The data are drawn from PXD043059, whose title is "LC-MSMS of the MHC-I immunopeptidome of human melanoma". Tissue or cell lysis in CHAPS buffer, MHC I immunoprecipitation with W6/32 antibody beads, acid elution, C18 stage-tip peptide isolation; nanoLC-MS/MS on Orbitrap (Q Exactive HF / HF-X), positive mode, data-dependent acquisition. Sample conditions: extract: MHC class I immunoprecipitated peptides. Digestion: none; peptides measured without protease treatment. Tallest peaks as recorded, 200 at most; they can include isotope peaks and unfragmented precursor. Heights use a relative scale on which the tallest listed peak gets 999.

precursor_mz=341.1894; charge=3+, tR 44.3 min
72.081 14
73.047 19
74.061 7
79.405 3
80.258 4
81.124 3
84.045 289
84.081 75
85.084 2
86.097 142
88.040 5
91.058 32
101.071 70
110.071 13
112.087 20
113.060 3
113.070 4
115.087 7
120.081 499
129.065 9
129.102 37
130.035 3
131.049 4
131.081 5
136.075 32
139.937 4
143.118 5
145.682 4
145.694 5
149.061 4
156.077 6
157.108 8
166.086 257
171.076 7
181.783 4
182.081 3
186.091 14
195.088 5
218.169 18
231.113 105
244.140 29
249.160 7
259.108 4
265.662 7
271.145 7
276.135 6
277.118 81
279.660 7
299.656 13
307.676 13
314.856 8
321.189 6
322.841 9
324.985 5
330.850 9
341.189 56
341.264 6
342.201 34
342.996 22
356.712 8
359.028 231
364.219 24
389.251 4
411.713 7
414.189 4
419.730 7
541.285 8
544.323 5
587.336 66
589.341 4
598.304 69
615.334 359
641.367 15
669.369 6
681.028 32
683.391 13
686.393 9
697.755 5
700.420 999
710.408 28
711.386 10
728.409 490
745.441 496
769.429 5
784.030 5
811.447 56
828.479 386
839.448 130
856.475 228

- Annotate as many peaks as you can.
  84.045 imm Q-NH3, 86.097 imm L/I, 101.071 imm Q, 112.087 imm R-NH3, 120.081 imm F, 129.065 internal AG, 166.086 y1, 244.140 b2, 271.145 b5-NH3 2+, 276.135 y2-H2O, 277.118 y2-NH3, 279.660 b5 2+, 299.656 b6-NH3 2+, 341.189 precursor 3+, 541.285 b5-NH3, 587.336 a6, 598.304 b6-NH3, 615.334 b6, 710.408 b7-H2O, 711.386 b7-NH3, 828.479 a8, 839.448 b8-NH3, 856.475 b8

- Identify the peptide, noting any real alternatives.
  RSSRAGLQF
How sure: 99%
Next best: none found

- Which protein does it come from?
  Histone H2A type 1-A (H2AC1, Q96QV6), residues 18 to 26 (shared; other genes: 12).

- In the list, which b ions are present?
  b2, b5, b6 and b8.

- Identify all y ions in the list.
  y1.